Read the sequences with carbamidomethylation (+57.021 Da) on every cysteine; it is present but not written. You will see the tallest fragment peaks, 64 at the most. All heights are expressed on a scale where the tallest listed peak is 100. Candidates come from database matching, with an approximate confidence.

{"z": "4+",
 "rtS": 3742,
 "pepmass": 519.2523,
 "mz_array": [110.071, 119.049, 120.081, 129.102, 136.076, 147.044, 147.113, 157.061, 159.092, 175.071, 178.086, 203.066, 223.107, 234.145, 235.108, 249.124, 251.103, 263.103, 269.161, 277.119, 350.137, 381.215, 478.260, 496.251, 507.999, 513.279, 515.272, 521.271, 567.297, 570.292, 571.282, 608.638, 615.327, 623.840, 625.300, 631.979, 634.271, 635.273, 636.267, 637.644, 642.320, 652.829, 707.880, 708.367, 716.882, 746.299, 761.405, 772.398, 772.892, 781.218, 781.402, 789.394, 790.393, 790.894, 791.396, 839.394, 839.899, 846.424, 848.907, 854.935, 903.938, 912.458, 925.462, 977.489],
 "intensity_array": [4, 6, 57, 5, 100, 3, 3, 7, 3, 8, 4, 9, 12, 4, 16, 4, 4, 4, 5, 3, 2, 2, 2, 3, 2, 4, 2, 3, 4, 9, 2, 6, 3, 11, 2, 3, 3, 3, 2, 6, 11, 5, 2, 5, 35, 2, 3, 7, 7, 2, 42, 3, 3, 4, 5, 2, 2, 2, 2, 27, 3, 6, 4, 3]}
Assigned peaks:
y1 +K: 147.113
y2 +S: 234.145
y6: 761.405
y6²⁺: 381.215
y8 +SE: 977.489
y9²⁺ +R: 567.297
y10²⁺ +L: 623.840
y11²⁺ +W: 716.882
y11³⁺: 478.260
y12²⁺ +E: 781.402
y12³⁺: 521.271
y13²⁺ +F: 854.935
y13³⁺: 570.292
y14²⁺ +D: 912.458
y14³⁺: 608.638
y15³⁺ +S: 637.644
b2 +YS: 251.103
b13³⁺: 571.282
y1-H2O: 129.102
y10-NH3²⁺: 615.327
y11-H2O²⁺: 707.880
y11-NH3²⁺: 708.367
y12-H2O²⁺: 772.398
y12-NH3²⁺: 772.892
y13-NH3²⁺: 846.424
y14-NH3²⁺: 903.938
a2: 223.107
int(SD-CO): 175.071
int(SD): 203.066
int(DF-CO): 235.108
int(FE-CO): 249.124
int(DF): 263.103
int(FE): 277.119
int(SDF): 350.137
imm. F: 120.081
imm. Y: 136.076
imm. W: 159.092
Likeliest peptide: YSDFEWLRSELERESK - confident, 99%
PTMs: none
Mass error: -0.1 ppm
Intensity explained: 81%
Stretches of unproven order: S9-E10, L11-R13
Likely co-fragmented peptide: QRIDEFESMM[Oxidation]HL/3 at m/z 517.90, with y2 269.161, b4 513.279, y5 634.271, b5 642.320, b6 789.394

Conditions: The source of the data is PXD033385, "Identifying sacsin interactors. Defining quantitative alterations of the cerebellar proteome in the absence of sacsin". Species listed for the study: Homo sapiens and Mus musculus. Conditions of this sample: strain: C57BL/6; material: cerebellum; genotype: wild type; extract: whole tissue lysate (8 M urea); method: Orbitrap Exploris 480. The sample was digested using trypsin. Spectra were acquired by HCD fragmentation.